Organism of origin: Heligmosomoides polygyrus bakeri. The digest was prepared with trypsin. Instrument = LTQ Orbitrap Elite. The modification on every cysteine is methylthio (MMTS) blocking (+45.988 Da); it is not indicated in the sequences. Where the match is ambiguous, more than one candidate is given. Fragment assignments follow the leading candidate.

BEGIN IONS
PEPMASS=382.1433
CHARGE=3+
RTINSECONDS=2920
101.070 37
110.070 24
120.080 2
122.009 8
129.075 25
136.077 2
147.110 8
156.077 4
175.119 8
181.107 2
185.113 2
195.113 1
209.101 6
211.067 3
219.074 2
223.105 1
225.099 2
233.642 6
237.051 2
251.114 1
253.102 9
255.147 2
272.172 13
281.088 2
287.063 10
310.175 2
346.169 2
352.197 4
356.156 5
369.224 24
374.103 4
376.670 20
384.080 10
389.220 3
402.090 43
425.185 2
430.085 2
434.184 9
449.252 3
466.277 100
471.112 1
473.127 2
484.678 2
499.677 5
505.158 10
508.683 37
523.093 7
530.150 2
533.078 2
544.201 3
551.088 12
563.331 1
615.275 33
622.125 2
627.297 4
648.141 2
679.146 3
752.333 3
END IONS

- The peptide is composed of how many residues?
  The peptide is 10 residues long.

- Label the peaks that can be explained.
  {"y(1)": 175.119, "y(2)": 272.172, "y(3)": 369.224, "y(4)": 466.277, "y(4)++": 233.642, "y(5)": 615.275, "y(6)": 752.333, "y(6)++": 376.670, "y(7)++": 434.184, "y(8)++": 508.683, "y(9)++": 544.201, "b(5)": 530.150, "b(6)": 679.146, "y(2)-NH3": 255.147, "y(3)-NH3": 352.197, "y(4)-NH3": 449.252, "y(8)-H2O++": 499.677, "a(2)": 101.070, "int. PP": 195.113, "int. HC": 287.063, "int. CDH": 402.090, "int. ACDH": 473.127, "int. CDHC": 551.088, "immonium H": 110.070}

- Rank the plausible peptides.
  GACDHCPPPR
P(correct): 99%

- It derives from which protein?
  Col_cuticle_N domain-containing protein (HPBE_LOCUS20419, A0A183GDS4), residues 296 to 305.

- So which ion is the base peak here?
  That peak, m/z 466.277, is y(4): the last 4 residues (PPPR), charge 1+.

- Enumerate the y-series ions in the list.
  y1, y2, y3, y4, y5, y6, y7, y8 and y9.